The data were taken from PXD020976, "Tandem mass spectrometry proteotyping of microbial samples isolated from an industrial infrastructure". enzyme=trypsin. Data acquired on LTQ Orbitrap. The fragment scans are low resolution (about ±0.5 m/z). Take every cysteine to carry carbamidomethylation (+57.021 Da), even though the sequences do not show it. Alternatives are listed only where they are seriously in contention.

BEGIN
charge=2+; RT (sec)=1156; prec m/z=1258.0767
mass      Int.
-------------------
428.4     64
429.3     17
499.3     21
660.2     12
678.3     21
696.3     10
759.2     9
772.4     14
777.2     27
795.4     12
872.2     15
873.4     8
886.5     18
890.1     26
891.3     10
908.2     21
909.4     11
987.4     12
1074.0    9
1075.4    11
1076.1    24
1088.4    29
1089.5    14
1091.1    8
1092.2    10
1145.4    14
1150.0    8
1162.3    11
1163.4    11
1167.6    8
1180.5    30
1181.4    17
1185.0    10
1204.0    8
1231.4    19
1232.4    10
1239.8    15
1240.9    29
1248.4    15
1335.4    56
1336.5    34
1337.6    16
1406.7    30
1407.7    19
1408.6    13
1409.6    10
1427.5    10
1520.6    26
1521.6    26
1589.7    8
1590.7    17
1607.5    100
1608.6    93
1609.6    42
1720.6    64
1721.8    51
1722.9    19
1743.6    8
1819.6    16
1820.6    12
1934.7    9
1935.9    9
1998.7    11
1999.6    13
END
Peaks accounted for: {"y4": 428.4, "y5": 499.3, "y7": 772.4, "y8": 886.5, "y9": 987.4, "y10": 1088.4, "y11": 1248.4, "y12": 1335.4, "y13": 1406.7, "y14": 1520.6, "y15": 1607.5, "y16": 1720.6, "y17": 1819.6, "y18": 1934.7, "y21^2": 1075.4, "b7": 696.3, "b9": 908.2, "b12": 1180.5, "b14": 1427.5, "b17": 1743.6, "y11-NH3": 1231.4, "y15-H2O": 1589.7, "b7-H2O": 678.3, "b8-H2O": 777.2, "b11-H2O": 1091.1, "b11-NH3": 1092.2, "b12-H2O": 1162.3, "b12-NH3": 1163.4, "b19-H2O": 1998.7, "b8 or y15-H2O^2": 795.4, "y4 iso1": 429.3, "b9 iso1": 909.4, "y10 iso1": 1089.5, "b12 iso1": 1181.4, "y11-NH3 iso1": 1232.4, "y12 iso1": 1336.5, "y13 iso1": 1407.7, "y14 iso1": 1521.6, "y15 iso1": 1608.6, "y16 iso1": 1721.8, "y17 iso1": 1820.6, "y18 iso1": 1935.9, "b19-H2O iso1": 1999.6}
Potential peptides:
- SYDGSADVISNASCTTNCLAPLAK, very strong, 99%
Chemical formula: C103H167N29O40S2
Theoretical neutral mass: 2514.1367 Da
Bonds covered: 15 of 23
Protein: Glyceraldehyde-3-phosphate dehydrogenase (LEL_03001, A0A168IPQ0)
Position in protein: 139-162
Observed mass: 2514.139 Da
Residues the ladder does not order: S1-D3, G4-A6, C18-L19, P21-K24